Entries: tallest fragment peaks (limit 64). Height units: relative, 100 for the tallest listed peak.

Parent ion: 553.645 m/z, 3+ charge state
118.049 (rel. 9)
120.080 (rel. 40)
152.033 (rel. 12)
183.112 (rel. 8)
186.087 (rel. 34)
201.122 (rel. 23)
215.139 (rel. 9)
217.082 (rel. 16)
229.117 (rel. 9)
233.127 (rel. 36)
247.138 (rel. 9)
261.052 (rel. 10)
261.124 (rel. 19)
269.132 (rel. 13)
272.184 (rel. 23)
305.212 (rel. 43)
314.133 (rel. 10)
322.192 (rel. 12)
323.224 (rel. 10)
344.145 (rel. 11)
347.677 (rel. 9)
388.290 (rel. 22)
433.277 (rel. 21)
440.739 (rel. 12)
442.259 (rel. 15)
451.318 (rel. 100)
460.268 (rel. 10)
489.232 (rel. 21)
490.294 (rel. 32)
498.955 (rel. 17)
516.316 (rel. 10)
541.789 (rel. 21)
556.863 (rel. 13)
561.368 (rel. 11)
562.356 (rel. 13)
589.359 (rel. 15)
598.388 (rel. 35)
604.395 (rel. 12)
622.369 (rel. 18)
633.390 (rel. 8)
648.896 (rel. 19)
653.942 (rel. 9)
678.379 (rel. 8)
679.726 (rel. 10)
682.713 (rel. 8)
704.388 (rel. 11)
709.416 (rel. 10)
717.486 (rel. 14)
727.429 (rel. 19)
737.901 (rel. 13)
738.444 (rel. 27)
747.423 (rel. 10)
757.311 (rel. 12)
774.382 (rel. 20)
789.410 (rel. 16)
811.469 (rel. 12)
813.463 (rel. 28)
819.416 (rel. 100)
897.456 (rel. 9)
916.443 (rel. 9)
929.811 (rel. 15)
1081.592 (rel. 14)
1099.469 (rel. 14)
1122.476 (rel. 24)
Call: [TMTpro]-QGVDDIEK[TMTpro]F
Estimated probability: 99%
Molecular formula: C62[13C]14H121N13[15N]4O23
Monoisotopic mass: 1657.9172 Da
Backbone bonds with an ion: 8 of 8
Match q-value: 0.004
Protein's organism: Homo sapiens
Cleavage: one end was not made by the enzyme
Annotation: imm F at 120.080; cleaved tag at 305.212; int. DDI at 344.145; b1 at 433.277; b2 at 490.294; a3 at 561.368; b3 at 589.359; y2 at 598.388; b4 at 704.388; y3-H2O at 709.416; y3 at 727.429; b8(2+) at 747.423; b5 at 819.416

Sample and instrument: Sample organism: Homo sapiens. Conditions of this sample: run type: fraction series; material: spinal cord tissue; extract: high-pH reversed-phase peptide fraction; fraction: 58. The proteins had been digested by trypsin. The fragmentation method was HCD, and the measurements were made on Orbitrap Astral.